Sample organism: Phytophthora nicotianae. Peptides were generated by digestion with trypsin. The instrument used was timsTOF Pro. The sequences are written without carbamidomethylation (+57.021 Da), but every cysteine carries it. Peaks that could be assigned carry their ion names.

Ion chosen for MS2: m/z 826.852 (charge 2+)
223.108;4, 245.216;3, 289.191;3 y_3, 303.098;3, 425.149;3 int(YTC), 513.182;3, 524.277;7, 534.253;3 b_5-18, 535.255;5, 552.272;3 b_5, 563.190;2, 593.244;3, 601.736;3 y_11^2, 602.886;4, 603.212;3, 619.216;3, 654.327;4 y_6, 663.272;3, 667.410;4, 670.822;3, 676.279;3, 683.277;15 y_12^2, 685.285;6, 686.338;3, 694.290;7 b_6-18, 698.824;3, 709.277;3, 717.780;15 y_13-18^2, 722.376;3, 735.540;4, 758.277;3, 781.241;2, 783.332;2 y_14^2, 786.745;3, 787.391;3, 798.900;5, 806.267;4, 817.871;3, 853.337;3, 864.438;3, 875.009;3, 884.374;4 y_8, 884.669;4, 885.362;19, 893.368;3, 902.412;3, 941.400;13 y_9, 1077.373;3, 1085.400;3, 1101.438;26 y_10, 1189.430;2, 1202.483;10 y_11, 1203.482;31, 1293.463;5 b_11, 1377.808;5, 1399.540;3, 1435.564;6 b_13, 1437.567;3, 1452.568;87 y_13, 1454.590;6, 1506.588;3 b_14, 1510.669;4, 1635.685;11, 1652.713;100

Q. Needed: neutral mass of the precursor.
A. Multiplying (m/z − 1.00728) by 2 gives a neutral mass of 1651.689 Da.

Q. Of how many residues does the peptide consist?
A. Residues: 15.

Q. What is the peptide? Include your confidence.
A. SISYTCGN[+0.9840]DYMAAAK [95%]

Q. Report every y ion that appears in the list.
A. y3, y6, y8, y9, y10, y11, y12, y13 and y14.

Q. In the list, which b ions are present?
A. b5, b11, b13 and b14.